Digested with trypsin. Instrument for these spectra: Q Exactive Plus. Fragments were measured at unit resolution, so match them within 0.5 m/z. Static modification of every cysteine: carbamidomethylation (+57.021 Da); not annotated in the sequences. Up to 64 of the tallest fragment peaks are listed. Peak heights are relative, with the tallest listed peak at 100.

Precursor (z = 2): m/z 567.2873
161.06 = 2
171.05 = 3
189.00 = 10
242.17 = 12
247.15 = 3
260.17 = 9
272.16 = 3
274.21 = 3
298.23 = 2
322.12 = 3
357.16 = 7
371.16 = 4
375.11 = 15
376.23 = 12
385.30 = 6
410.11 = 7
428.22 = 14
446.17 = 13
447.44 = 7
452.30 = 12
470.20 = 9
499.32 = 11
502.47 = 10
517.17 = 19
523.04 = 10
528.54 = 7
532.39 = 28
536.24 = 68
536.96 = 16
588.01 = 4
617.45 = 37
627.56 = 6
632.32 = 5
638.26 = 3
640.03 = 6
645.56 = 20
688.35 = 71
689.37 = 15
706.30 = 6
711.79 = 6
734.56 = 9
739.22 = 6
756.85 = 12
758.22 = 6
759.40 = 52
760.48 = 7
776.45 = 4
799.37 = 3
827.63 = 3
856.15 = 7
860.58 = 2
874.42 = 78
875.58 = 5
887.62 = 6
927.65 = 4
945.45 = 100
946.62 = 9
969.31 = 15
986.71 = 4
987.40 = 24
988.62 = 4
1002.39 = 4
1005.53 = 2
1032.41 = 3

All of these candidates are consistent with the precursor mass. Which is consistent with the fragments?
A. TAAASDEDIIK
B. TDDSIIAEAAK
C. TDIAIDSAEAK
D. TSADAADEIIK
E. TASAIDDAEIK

Pick D, TSADAADEIIK. The counts of b and y ions that match are 8 for A, 5 for B, 3 for C, 14 for D and 5 for E.

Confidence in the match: 99%
Annotation:
mz,ion
161.06,a2+
171.05,b2-H2O+
189.00,b2+
242.17,y2-H2O+ or b3-H2O+
260.17,y2+ or b3+
357.16,b4-H2O+
375.11,b4+
428.22,b5-H2O+
446.17,b5+
502.47,y4+
517.17,b6+
617.45,y5+
632.32,b7+
688.35,y6+
689.37,y6+ iso1
759.40,y7+
760.48,y7+ iso1
874.42,y8+
875.58,y8+ iso1
945.45,y9+
946.62,y9+ iso1
987.40,b10+
1032.41,y10+